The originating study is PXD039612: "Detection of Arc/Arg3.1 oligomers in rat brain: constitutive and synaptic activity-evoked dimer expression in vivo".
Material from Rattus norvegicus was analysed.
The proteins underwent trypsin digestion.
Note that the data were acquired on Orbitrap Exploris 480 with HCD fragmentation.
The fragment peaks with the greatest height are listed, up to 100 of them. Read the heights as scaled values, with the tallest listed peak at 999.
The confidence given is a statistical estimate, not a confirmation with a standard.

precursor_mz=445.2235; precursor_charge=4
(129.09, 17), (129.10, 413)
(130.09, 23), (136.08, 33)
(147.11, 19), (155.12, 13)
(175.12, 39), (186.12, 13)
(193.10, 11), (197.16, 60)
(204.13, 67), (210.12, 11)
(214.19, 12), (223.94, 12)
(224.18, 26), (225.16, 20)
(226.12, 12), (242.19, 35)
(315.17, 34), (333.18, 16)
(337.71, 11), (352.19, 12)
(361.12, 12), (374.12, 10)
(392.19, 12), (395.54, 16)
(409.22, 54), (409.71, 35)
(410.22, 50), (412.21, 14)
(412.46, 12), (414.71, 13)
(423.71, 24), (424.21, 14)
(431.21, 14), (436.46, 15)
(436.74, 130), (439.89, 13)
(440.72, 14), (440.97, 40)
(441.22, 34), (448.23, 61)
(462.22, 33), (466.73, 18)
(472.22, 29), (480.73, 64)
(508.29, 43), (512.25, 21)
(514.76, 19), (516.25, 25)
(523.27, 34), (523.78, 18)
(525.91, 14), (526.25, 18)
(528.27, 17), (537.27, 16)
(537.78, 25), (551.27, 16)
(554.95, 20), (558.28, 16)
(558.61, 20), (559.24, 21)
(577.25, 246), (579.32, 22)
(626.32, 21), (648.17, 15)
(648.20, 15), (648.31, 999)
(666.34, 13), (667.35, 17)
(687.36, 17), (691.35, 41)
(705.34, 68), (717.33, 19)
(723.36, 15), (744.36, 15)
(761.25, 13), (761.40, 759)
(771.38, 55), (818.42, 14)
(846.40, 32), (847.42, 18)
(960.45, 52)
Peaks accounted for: y1 +K 147.11 | y2 +G 204.13 | y3 +E 333.18 | y4 +E 462.22 | y5 +D 577.25 | y6 +K 705.34 | y7 +L 818.42 | y7²⁺ 409.71 | y8²⁺ +N 466.73 | y13³⁺ 512.25 | y14³⁺ +K 554.95 | b5 626.32 | b7 +GY 846.40 | b7²⁺ 423.71 | b8 +N 960.45 | b8²⁺ 480.73 | b9²⁺ +L 537.27 | b12²⁺ +KDE 723.36 | y1-H2O 129.10 | y1-NH3 130.09 | y2-H2O 186.12 | y3-H2O 315.17 | y5-H2O 559.24 | b2-H2O 226.12 | b7-H2O²⁺ 414.71 | b8-NH3²⁺ 472.22 | b9-H2O²⁺ 528.27 | p-H2O⁴⁺ 440.72 | p-NH3⁴⁺ 440.97 | DEE internal 374.12 | imm. Y 136.08 | p-NH3⁴⁺+i 441.22
Best match: DKRPEGYNLKDEEGK [99%]
Modifications: none
Calculated monoisotopic mass: 1776.8642 Da
Bond coverage: 11 of 14
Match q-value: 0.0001
From protein: Serine/threonine-protein phosphatase 2A 55 kDa regulatory subunit B gamma isoform (Ppp2r2c, P97888)
Position in protein: 124-138
Measured neutral mass: 1776.865 Da